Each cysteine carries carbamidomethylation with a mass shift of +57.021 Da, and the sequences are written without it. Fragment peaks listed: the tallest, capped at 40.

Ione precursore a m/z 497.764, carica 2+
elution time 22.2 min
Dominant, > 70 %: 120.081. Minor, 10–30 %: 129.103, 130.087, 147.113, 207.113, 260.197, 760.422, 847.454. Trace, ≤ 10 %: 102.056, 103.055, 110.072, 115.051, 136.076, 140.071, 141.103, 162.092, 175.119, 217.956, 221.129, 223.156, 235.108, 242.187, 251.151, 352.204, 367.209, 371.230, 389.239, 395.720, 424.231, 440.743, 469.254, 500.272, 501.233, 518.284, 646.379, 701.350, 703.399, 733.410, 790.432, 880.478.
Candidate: FSK(gg)EELK
Assignment confidence: 0.99
Mods: a diglycine remnant of ubiquitin on K3 | Elemental formula: C44H71N11O15 | Monoisotopic mass: 993.5131 Da | Backbone bonds with an ion: 6 of 6 | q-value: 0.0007 | Protein: Cell division cycle 5-like protein (CDC5L, Q99459) | Species: Homo sapiens | Measured neutral mass: 993.513 Da
Ion assignments: 102.056 -> immonium E | 120.081 -> immonium F | 129.103 -> y1-H2O | 130.087 -> y1-NH3 | 147.113 -> y1 | 207.113 -> a2 | 235.108 -> b2 | 242.187 -> y2-H2O | 260.197 -> y2 | 371.230 -> y3-H2O | 389.239 -> y3 | 424.231 -> y6^2 | 500.272 -> y4-H2O | 501.233 -> int. K(gg)EE | 518.284 -> y4 | 760.422 -> y5 | 847.454 -> y6

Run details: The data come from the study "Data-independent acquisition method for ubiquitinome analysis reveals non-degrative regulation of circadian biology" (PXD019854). Species: Homo sapiens. Lysis in SDC buffer, reduction/alkylation, trypsin/LysC digestion; basic reversed-phase fractionation into 96 fractions concatenated into pools; K-ε-GG antibody diGly enrichment; nanoLC (50 cm C18) on Q Exactive HF-X, DDA Top12 HCD for library. The sample: strain: U2OS; material: cells; treatment: MG132 (proteasome inhibitor); dose: 10 µM; time: 4 h; medium: DMEM with 10% fetal bovine serum; extract: diGly (K-ε-GG) antibody enrichment; fraction: pool P2. Proteins were proteolysed with trypsin. Fragmentation by HCD.